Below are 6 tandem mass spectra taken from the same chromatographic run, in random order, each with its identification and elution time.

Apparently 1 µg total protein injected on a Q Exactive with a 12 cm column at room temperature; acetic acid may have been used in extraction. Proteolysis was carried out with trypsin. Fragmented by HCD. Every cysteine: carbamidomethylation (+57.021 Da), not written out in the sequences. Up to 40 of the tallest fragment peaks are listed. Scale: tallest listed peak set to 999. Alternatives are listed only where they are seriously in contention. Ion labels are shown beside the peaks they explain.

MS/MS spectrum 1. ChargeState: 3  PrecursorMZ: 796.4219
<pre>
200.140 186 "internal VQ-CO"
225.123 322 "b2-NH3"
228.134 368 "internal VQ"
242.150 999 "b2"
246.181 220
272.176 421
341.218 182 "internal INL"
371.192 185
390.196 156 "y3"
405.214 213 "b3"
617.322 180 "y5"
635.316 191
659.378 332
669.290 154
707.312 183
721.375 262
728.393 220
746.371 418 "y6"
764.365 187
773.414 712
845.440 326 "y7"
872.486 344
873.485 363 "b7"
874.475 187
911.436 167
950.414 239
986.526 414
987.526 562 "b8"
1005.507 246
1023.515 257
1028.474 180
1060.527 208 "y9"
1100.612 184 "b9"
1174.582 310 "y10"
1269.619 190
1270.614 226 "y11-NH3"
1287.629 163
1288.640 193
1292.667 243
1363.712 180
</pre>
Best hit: LQYVQQINLLNSQVENLNEK
Probability correct: 90%
Recorded at 62.6 min

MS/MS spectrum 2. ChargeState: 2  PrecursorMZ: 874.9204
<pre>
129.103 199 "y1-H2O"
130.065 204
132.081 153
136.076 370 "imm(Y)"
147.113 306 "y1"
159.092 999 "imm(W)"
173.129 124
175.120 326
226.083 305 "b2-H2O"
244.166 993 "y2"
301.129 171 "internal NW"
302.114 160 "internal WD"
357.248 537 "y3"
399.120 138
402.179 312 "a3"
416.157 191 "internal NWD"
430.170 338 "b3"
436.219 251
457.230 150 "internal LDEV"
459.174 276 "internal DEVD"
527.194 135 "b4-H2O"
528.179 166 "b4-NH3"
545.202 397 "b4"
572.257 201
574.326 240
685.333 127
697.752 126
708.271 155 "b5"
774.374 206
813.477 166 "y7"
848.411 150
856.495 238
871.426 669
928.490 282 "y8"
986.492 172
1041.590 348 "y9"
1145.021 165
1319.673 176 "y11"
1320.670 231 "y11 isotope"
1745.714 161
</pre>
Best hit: (+42.01)-SNWDYLDEVDILPK
Probability correct: 90%
Recorded at 82.9 min

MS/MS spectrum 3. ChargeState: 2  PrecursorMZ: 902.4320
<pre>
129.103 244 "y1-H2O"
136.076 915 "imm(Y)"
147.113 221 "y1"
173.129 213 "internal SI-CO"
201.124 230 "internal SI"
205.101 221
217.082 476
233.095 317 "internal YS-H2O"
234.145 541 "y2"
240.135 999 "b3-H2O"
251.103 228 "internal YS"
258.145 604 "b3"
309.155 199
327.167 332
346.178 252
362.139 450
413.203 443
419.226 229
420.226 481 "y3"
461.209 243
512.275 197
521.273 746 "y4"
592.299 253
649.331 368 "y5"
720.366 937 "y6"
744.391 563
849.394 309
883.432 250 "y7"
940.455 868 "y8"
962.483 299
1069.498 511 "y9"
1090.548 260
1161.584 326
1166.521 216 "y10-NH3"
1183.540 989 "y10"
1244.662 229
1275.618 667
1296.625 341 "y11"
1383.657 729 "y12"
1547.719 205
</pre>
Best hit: GSIYSLNEGYAQTWSK
Probability correct: 99%
Further peaks fit a co-eluting peptide: SEITVNAQLEQSTEQK, 2+, precursor 902.95. Ions: b2 217.082, y5 592.299, y7 849.394, y8 962.483, y10 1161.584, y11 1275.618
Recorded at 50.4 min

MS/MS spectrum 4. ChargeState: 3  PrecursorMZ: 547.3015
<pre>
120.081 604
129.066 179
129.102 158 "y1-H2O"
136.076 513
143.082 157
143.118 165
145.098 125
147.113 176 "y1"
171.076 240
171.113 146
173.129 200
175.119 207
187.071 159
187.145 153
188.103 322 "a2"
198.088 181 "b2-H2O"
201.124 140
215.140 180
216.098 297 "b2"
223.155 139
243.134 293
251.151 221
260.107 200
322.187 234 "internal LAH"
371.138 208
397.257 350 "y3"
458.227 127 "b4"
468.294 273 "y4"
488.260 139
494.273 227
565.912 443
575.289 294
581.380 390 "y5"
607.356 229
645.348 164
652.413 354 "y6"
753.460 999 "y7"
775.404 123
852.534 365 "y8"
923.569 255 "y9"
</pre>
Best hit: NTIEMQAVTALAHLK
Probability correct: 99%
Recorded at 61.9 min

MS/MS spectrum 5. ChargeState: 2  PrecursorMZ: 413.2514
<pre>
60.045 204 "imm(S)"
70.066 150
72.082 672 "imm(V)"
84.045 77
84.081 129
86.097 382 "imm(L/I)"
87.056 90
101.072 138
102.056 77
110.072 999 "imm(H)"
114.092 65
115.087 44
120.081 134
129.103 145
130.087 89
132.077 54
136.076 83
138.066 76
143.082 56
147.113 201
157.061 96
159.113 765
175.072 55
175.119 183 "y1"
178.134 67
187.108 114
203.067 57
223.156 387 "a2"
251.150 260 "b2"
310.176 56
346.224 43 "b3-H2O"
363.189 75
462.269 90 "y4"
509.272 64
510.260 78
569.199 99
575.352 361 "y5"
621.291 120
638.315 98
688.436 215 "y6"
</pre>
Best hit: HLLSTVR
Probability correct: 98%
Recorded at 13.3 min

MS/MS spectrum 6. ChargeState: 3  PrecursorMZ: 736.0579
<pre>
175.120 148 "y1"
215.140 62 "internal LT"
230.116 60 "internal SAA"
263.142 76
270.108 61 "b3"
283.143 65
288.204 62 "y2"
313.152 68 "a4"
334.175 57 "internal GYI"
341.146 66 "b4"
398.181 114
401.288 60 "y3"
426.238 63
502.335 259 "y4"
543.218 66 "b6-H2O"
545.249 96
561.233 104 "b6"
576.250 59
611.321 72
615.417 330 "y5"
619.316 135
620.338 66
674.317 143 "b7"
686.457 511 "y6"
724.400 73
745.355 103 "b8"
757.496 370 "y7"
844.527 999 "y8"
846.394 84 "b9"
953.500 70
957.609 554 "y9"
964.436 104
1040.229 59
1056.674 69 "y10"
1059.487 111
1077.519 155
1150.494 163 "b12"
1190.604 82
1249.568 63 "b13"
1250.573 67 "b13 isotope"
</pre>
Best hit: GPDAGYIATSGCVLSAALTLIR
Probability correct: 99%
Recorded at 91.3 min